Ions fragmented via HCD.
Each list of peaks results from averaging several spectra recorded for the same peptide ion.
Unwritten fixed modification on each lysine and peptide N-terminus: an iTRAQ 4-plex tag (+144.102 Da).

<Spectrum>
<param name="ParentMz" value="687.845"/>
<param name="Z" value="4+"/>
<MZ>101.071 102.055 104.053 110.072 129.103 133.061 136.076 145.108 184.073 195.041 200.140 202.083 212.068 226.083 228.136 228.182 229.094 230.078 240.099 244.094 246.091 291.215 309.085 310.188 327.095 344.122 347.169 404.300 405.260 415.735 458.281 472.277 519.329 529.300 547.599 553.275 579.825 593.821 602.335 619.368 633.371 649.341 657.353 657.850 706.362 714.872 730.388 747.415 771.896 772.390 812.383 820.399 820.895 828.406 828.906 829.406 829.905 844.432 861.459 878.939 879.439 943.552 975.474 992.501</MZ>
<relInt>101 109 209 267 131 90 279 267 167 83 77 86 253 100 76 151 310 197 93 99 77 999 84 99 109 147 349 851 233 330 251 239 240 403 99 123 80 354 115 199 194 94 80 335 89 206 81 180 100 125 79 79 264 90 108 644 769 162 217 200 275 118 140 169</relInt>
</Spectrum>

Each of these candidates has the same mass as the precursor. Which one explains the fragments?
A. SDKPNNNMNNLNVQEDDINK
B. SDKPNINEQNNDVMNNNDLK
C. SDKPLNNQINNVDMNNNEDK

The answer is B.

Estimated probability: 0.99
Peak identities: 291.215 [y1]; 404.300 [y2]; 519.329 [y3]; 633.371 [y4]; 747.415 [y5]; 861.459 [y6]; 992.501 [y7]; 347.169 [b2]; 619.368 [b3]; 310.188 [b3++]; 415.735 [b5++]; 943.552 [b6]; 472.277 [b6++]; 529.300 [b7++]; 593.821 [b8++]; 657.850 [b9++]; 714.872 [b10++]; 771.896 [b11++]; 829.406 [b12++]; 878.939 [b13++]; 730.388 [y5-NH3]; 844.432 [y6-NH3]; 975.474 [y7-NH3]; 602.335 [b3-NH3]; 649.341 [b9-NH3++]; 706.362 [b10-NH3++]; 820.399 [b12-H2O++]; 820.895 [b12-NH3++]; 200.140 [internal-NI-CO]; 202.083 [internal-ND-CO]; 226.083 [internal-NE-H2O]; 228.136 [internal-NI]; 229.094 [internal-NN]; 230.078 [internal-ND]; 244.094 [internal-NE]; 246.091 [internal-MN]; 344.122 [internal-NND]; 101.071 [immonium Q]; 102.055 [immonium E]; 104.053 [immonium M]; 145.108 [intact tag]; 772.390 [b11++ M+1]; 829.905 [b12++ M+1]; 879.439 [b13++ M+1]